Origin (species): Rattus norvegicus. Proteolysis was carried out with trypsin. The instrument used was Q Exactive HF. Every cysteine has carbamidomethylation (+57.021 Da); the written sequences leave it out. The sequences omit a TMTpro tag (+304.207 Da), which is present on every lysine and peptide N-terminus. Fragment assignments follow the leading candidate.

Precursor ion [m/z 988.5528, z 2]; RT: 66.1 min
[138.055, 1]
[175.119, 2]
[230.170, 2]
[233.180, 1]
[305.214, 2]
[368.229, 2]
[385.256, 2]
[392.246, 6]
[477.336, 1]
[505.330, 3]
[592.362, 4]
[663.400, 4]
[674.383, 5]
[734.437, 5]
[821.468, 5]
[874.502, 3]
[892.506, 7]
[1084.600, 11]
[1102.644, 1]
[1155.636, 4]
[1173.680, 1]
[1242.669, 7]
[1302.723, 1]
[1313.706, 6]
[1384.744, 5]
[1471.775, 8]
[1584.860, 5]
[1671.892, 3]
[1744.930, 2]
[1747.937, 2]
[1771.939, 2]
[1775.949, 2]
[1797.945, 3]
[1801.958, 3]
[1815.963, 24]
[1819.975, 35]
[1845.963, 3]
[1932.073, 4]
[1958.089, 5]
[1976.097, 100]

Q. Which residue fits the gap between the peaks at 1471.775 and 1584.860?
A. The residue matching the gap of 113.085 is leucine or isoleucine (L/I), residue mass 113.084.

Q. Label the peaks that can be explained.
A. 175.119 y1 | 305.214 cleaved tag | 368.229 y3-NH3 | 385.256 y3 | 392.246 b1 | 477.336 a2 | 505.330 b2 | 592.362 b3 | 663.400 b4 | 674.383 y6 | 734.437 b5 | 821.468 b6 | 874.502 b7-H2O | 892.506 b7 | 1084.600 y10 | 1102.644 b9 | 1155.636 y11 | 1173.680 b10 | 1242.669 y12 | 1302.723 b11 | 1313.706 y13 | 1384.744 y14 | 1471.775 y15 | 1584.860 y16 | 1976.097 prec

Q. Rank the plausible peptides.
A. SLSAASAPLAETSTPLR, almost certain